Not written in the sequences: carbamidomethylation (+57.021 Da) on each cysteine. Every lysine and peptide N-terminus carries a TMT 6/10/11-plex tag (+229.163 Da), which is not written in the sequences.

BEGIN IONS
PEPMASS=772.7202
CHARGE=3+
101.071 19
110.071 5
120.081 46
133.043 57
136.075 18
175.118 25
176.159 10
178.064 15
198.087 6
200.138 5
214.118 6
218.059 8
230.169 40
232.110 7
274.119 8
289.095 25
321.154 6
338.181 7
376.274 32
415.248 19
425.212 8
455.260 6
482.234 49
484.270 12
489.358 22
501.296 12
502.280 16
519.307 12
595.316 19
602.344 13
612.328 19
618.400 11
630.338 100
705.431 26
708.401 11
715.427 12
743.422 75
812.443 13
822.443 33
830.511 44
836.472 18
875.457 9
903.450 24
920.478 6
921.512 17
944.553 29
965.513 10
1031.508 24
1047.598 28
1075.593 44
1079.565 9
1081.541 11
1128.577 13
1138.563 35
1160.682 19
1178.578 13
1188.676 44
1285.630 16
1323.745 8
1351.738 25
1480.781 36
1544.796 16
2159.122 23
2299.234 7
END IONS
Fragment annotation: 175.118: y1 +R | 338.181: y2 +Y | 425.212: y3 +S | 482.234: y4 +G | 595.316: y5 +I | 708.401: y6 +L | 822.443: y7 +N | 921.512: y8 +V | 1081.541: y9 +C | 1138.563: y10 +G | 1285.630: y11 +F | 415.248: b2 +GQ | 502.280: b3 +S | 630.338: b4 +Q | 743.422: b5 +L | 903.450: b6 +C | 1031.508: b7 +Q | 1178.578: b8 +F | 321.154: y2-NH3 | 484.270: b3-H2O | 612.328: b4-H2O | 602.344: a4 | 715.427: a5 | 875.457: a6 | 214.118: internal VN | 218.059: internal GC | 274.119: internal LC | 289.095: internal CQ | 101.071: immonium Q | 120.081: immonium F | 133.043: immonium C(cam) | 136.075: immonium Y | 230.169: cleaved tag
Potential peptides:
1) GQSQLCQFGCVNLIGSYR (confidence 0.99)
Modifications: only the fixed ones | Chemical formula: C96[13C]4H159N28[15N]O30S2 | Theoretical neutral mass: 2315.1354 Da | Precursor mass error: +1.5 ppm | Intensity explained: 59% | Cleavages seen: 16 of 17 | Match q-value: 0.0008 | Order not fixed by the main ion series: G1-Q2

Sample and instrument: Organism of origin: Nematostella vectensis. The sample: material: decellularized mesoglea (extracellular matrix). Proteins were proteolysed with trypsin. Instrument of acquisition: Q Exactive.